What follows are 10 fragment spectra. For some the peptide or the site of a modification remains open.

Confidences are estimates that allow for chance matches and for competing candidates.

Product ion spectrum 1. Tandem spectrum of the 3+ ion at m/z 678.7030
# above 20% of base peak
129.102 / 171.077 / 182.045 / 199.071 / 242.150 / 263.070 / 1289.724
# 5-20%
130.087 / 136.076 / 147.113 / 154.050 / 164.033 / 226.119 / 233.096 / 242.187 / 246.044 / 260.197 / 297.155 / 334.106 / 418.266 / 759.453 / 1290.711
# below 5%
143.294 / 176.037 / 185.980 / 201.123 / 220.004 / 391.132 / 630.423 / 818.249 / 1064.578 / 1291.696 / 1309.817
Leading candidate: DM(+15.99)AGLLKPQAAYELVSALK (confidence 99%)
Formula: C91H152N22O28S; Calculated mass: 2033.0867 Da; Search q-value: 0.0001; Taxon: Bacillus subtilis
Annotation: 147.113 [y1], 260.197 [y2], 418.266 [y4], 630.423 [y6], 759.453 [y7], 1064.578 [y10], 1289.724 [y12], 263.070 [b2], 334.106 [b3], 391.132 [b4], 129.102 [y1-H2O], 130.087 [y1-NH3], 242.187 [y2-H2O], 201.123 [y4-NH3(2+)], 199.071 [b2-CH4SO], 242.150 [internal-AGL], 297.155 [internal-PQA], 136.076 [imm(Y)]

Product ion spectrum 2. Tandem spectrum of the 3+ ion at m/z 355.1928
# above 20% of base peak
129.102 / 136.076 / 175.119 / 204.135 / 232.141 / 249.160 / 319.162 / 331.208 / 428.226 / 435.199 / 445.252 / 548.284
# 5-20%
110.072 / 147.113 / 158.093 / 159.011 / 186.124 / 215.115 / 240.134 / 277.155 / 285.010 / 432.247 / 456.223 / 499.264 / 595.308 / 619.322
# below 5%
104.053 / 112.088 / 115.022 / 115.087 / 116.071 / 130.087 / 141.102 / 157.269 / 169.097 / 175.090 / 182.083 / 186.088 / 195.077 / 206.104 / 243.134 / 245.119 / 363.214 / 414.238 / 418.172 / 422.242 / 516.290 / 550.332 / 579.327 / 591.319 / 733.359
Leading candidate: RYDLANVGR (confidence 99%)
Formula: C45H74N16O14; Calculated mass: 1062.5570 Da; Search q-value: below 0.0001; Taxon: Bacillus subtilis
Annotation: 175.119 [y1], 232.141 [y2], 331.208 [y3], 445.252 [y4], 516.290 [y5], 435.199 [b3], 548.284 [b4], 619.322 [b5], 733.359 [b6], 158.093 [y1-NH3], 215.115 [y2-NH3], 428.226 [y4-NH3], 499.264 [y5-NH3], 418.172 [b3-NH3], 186.088 [internal-AN], 112.088 [imm(R-NH3)], 136.076 [imm(Y)]

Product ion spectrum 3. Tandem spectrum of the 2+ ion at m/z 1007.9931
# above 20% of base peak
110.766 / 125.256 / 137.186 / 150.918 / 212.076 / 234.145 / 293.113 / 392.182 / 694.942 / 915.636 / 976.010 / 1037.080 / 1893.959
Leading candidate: YEVM(+15.99)YIIRPNIDEESK (confidence 60%)
Annotation: 234.145 [y2], 293.113 [b2], 392.182 [b3]

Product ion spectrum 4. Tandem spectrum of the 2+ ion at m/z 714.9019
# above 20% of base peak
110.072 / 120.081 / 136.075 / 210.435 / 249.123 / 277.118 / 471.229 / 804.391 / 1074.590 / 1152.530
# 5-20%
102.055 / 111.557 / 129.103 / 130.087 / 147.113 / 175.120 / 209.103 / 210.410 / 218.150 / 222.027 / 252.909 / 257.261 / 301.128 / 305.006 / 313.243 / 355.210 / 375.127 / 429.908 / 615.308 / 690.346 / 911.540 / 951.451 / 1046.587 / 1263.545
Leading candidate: RAGADLIITYHAK (confidence 90%)
Formula: C64H105N19O18; Calculated mass: 1427.7885 Da; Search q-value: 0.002; Taxon: Bacillus subtilis
Annotation: 147.113 [y1], 218.150 [y2], 355.210 [y3], 471.229 [b5], 911.540 [b9], 1074.590 [b10], 129.103 [y1-H2O], 130.087 [y1-NH3], 110.072 [imm(H)], 136.075 [imm(Y)]

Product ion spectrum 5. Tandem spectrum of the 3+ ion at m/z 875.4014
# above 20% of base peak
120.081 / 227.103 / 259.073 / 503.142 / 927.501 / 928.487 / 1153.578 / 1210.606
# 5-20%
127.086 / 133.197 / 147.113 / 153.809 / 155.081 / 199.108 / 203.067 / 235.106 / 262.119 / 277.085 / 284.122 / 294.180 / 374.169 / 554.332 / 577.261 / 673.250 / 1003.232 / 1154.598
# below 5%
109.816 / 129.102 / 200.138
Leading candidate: EM(+15.99)EDLGFSDFNLGPEPEFFLFK (confidence 90%)
Formula: C123H170N24O38S; Calculated mass: 2623.1829 Da; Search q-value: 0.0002; Taxon: Bacillus subtilis
Annotation: 147.113 [y1], 294.180 [y2], 554.332 [y4], 927.501 [y7], 1153.578 [y9], 1210.606 [y10], 277.085 [b2], 129.102 [y1-H2O], 259.073 [b2-H2O], 503.142 [b4-H2O], 673.250 [b6-H2O], 127.086 [internal-GP-CO], 155.081 [internal-GP], 199.108 [internal-PE-CO], 203.067 [internal-SD], 227.103 [internal-PE], 235.106 [internal-FS], 262.119 [internal-FN], 284.122 [internal-GPE], 374.169 [internal-PEF], 120.081 [imm(F)]

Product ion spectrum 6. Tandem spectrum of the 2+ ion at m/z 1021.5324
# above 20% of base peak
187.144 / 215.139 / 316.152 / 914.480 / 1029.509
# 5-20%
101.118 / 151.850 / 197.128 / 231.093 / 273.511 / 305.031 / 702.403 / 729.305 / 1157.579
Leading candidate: TILDSLEIQDPDLAEEIK (confidence 90%)
Formula: C89H148N20O34; Calculated mass: 2041.0467 Da; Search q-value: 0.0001; Taxon: Bacillus subtilis
Annotation: 702.403 [y6], 914.480 [y8], 1029.509 [y9], 1157.579 [y10], 215.139 [b2], 197.128 [b2-H2O], 187.144 [a2], 316.152 [internal-LDS]

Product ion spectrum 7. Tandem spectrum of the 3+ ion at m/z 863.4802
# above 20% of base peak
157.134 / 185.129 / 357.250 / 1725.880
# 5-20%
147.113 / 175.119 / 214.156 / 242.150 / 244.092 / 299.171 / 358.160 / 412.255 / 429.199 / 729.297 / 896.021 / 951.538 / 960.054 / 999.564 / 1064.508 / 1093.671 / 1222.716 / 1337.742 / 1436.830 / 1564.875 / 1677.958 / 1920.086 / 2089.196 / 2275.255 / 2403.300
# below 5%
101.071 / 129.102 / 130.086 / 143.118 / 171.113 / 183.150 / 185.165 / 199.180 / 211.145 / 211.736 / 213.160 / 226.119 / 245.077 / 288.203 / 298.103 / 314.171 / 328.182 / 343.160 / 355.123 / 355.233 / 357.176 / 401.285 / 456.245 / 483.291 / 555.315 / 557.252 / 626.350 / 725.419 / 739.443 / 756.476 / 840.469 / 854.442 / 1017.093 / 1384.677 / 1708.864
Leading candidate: ALEDAGIQIIQVDEPALREGLPLK (confidence 99%)
Formula: C115H194N30O37; Calculated mass: 2587.4221 Da; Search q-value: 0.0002; Taxon: Bacillus subtilis
Annotation: 147.113 [y1], 357.250 [y3], 1093.671 [y10], 1222.716 [y11], 1337.742 [y12], 1436.830 [y13], 1564.875 [y14], 1677.958 [y15], 896.021 [y16(2+)], 960.054 [y17(2+)], 2089.196 [y19], 2275.255 [y21], 185.129 [b2], 314.171 [b3], 429.199 [b4], 557.252 [b6], 129.102 [y1-H2O], 130.086 [y1-NH3], 951.538 [y17-NH3(2+)], 157.134 [a2], 143.118 [internal-GI-CO], 171.113 [internal-GI], 183.150 [internal-LP-CO], 211.145 [internal-LP], 214.156 [internal-IQ-CO], 242.150 [internal-IQ], 244.092 [internal-DAG], 245.077 [internal-ED], 299.171 [internal-GIQ], 343.160 [internal-QVD], 355.233 [internal-IQI], 357.176 [internal-DAGI], 358.160 [internal-LED], 412.255 [internal-GIQI], 456.245 [internal-IQVD], 483.291 [internal-QIIQ], 101.071 [imm(Q)]

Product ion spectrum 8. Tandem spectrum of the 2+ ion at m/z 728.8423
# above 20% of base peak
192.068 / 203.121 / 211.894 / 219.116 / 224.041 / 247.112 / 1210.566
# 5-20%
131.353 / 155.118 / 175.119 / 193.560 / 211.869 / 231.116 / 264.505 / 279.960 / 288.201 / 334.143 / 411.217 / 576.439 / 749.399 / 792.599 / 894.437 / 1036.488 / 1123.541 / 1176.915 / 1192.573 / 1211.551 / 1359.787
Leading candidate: M(+15.99)VSSGTEATMSALR (confidence 90%)
Formula: C57H101N17O23S2; Calculated mass: 1455.6698 Da; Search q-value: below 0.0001; Taxon: Bacillus subtilis
Annotation: 175.119 [y1], 288.201 [y2], 749.399 [y7], 1123.541 [y11], 1210.566 [y12], 247.112 [b2], 334.143 [b3], 1192.573 [y12-H2O], 219.116 [a2]

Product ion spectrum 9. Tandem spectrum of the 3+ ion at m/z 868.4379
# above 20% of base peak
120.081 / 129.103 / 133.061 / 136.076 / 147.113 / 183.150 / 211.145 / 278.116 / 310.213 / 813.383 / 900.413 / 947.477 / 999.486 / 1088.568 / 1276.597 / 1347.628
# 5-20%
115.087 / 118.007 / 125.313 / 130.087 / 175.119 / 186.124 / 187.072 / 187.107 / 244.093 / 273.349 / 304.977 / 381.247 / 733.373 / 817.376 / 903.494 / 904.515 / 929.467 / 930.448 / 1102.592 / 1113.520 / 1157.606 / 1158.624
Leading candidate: DVKNEFTLPLVAYNVSGEYSMVK (confidence 90%)
Formula: C118H183N27O37S; Calculated mass: 2602.2989 Da; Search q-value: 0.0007; Taxon: Bacillus subtilis
Annotation: 147.113 [y1], 813.383 [y7], 900.413 [y8], 999.486 [y9], 1113.520 [y10], 1276.597 [y11], 1347.628 [y12], 947.477 [b8], 1157.606 [b10], 129.103 [y1-H2O], 130.087 [y1-NH3], 817.376 [b7-NH3], 929.467 [b8-H2O], 930.448 [b8-NH3], 187.107 [a2], 183.150 [internal-LP-CO], 187.072 [internal-GE], 211.145 [internal-LP], 244.093 [internal-NE], 278.116 [internal-YN], 310.213 [internal-PLV], 381.247 [internal-PLVA], 120.081 [imm(F)], 136.076 [imm(Y)]

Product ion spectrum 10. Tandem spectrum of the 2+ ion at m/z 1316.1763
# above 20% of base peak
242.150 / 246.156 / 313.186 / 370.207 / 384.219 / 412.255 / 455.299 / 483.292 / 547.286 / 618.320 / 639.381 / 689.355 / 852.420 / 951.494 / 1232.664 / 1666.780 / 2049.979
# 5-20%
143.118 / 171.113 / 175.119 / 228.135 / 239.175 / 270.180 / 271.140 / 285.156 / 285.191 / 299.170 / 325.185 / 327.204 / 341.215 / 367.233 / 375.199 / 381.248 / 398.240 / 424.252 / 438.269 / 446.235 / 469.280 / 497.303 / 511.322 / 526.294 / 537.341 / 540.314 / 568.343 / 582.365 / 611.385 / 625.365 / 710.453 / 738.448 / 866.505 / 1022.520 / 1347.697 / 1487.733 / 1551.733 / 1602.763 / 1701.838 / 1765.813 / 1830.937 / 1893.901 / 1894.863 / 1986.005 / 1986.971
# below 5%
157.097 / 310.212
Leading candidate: AVAAGIVGVQVDGM(+15.99)DPLAVYAATAEAR (confidence 99%)
Formula: C114H187N31O38S; Calculated mass: 2630.3374 Da; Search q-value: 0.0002; Taxon: Bacillus subtilis
Annotation: 175.119 [y1], 246.156 [y2], 375.199 [y3], 446.235 [y4], 547.286 [y5], 618.320 [y6], 689.355 [y7], 852.420 [y8], 951.494 [y9], 1022.520 [y10], 1232.664 [y12], 1347.697 [y13], 1551.733 [y15], 1666.780 [y16], 1893.901 [y18], 2049.979 [y20], 171.113 [b2], 242.150 [b3], 313.186 [b4], 370.207 [b5], 483.292 [b6], 582.365 [b7], 639.381 [b8], 738.448 [b9], 866.505 [b10], 1701.838 [y17-CH4SO], 143.118 [a2], 285.191 [a4], 455.299 [a6], 611.385 [a8], 710.453 [a9], 157.097 [internal-VG], 228.135 [internal-VQ], 270.180 [internal-GIV], 285.156 [internal-GVQ], 299.170 [internal-VAAG], 327.204 [internal-VQV], 381.248 [internal-PLAV]

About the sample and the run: The sample was obtained from Bacillus subtilis subsp. subtilis str. 168. Enzymatic digestion was performed using trypsin. Data acquired on Q Exactive.